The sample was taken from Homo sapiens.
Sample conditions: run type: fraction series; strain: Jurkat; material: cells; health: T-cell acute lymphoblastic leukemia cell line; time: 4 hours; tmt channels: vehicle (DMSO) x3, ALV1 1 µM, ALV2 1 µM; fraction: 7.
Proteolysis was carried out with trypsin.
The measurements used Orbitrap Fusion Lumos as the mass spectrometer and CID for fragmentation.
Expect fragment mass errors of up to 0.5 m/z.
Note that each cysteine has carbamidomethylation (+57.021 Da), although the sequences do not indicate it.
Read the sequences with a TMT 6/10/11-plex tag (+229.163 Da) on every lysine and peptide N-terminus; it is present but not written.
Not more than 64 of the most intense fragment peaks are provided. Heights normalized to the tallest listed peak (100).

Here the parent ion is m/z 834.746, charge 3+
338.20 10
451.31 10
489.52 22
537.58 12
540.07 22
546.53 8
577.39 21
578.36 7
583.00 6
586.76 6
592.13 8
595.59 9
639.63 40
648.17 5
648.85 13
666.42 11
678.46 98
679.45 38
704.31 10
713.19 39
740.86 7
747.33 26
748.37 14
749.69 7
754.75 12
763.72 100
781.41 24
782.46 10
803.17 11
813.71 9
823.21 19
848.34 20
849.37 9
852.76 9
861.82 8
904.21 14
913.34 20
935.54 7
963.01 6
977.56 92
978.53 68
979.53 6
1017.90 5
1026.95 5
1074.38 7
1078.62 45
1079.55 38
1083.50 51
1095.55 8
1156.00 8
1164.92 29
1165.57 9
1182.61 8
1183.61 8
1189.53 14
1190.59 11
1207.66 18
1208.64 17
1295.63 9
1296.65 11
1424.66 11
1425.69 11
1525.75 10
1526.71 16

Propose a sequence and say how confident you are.
  SFLTPCCSLETPVDSQLYR 0.99

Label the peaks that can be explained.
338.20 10 y2
451.31 10 y3
489.52 22 y8^2+
537.58 12 unassigned
540.07 22 y9^2+
546.53 8 unassigned
577.39 21 b3
578.36 7 b3 M+1
583.00 6 unassigned
586.76 6 unassigned
592.13 8 unassigned
595.59 9 y10-H2O^2+
639.63 40 b9-H2O^2+
648.17 5 unassigned
648.85 13 unassigned
666.42 11 y5
678.46 98 b4
679.45 38 b4 M+1
704.31 10 unassigned
713.19 39 b10^2+
740.86 7 unassigned
747.33 26 unassigned
748.37 14 unassigned
749.69 7 unassigned
754.75 12 unassigned
763.72 100 b11^2+
781.41 24 y6
782.46 10 y6 M+1
803.17 11 b12-H2O^2+
813.71 9 unassigned
823.21 19 unassigned
848.34 20 unassigned
849.37 9 unassigned
852.76 9 b13-H2O^2+
861.82 8 b13^2+
904.21 14 y15-H2O^2+
913.34 20 y15^2+
935.54 7 b6
963.01 6 unassigned
977.56 92 y8
978.53 68 y8 M+1
979.53 6 unassigned
1017.90 5 unassigned
1026.95 5 unassigned
1074.38 7 unassigned
1078.62 45 y9
1079.55 38 y9 M+1
1083.50 51 b17^2+
1095.55 8 b7
1156.00 8 unassigned
1164.92 29 b18^2+
1165.57 9 unassigned
1182.61 8 b8
1183.61 8 unassigned
1189.53 14 unassigned
1190.59 11 unassigned
1207.66 18 y10
1208.64 17 y10 M+1
1295.63 9 b9
1296.65 11 unassigned
1424.66 11 b10
1425.69 11 b10 M+1
1525.75 10 b11
1526.71 16 unassigned

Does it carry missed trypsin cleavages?
No.

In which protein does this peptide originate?
FAST kinase domain-containing protein 3, mitochondrial (FASTKD3, Q14CZ7), residues 520 to 538.

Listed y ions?
y2, y3, y5, y6, y8, y9, y10 and y15.

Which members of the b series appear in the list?
b3, b4, b6, b7, b8, b9, b10, b11, b13, b17 and b18.